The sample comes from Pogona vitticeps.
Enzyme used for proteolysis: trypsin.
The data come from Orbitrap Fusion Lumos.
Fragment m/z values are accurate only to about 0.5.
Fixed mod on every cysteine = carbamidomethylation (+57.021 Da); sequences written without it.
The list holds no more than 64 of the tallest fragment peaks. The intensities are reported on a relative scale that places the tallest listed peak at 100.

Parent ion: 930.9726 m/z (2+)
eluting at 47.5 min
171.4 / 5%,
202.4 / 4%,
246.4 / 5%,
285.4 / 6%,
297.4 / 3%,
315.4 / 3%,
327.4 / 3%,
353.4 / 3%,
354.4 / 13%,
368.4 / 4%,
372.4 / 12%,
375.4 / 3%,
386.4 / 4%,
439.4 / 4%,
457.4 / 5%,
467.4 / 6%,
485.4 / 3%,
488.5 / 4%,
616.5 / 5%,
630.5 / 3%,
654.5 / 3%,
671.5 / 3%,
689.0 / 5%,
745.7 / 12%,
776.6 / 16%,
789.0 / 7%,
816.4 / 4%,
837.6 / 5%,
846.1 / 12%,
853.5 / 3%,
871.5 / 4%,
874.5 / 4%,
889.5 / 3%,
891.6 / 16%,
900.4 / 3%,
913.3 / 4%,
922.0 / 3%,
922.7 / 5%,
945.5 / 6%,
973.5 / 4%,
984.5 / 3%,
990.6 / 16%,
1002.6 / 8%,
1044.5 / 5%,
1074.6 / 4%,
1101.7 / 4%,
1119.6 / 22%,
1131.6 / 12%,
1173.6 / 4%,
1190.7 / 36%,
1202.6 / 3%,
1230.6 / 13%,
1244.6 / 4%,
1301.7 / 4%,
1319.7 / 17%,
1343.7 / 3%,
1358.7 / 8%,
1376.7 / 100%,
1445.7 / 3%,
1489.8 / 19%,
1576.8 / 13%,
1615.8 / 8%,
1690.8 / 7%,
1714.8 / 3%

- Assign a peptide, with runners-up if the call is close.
  AVNSLGEAEVDCKLEVK
Certainty: confident, 99%

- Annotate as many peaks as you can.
  1376.7 y12
1190.7 y10
1119.6 y9
1489.8 y13
1319.7 y11
990.6 y8
891.6 y7
776.6 y6
1576.8 y14
354.4 b4-H2O
372.4 b4
745.7 y13++
846.1 y15++
1358.7 y12-H2O
1615.8 b15
1690.8 y15
789.0 y14++
285.4 b3
467.4 b5-H2O
246.4 y2
689.0 y12++
171.4 b2
457.4 a5
616.5 y5
488.5 y4
1173.6 y10-NH3
874.5 y7-NH3
1301.7 y11-H2O
973.5 y8-NH3
1101.7 y9-H2O
871.5 b9
375.4 y3
654.5 b7-NH3
485.4 b5
671.5 b7
1714.8 b16
853.5 b9-H2O
922.0 parent-H2O++

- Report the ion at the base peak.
  m/z 1376.7 is identified as y12, representing the last 12 residues (GEAEVDCKLEVK), charge 1+.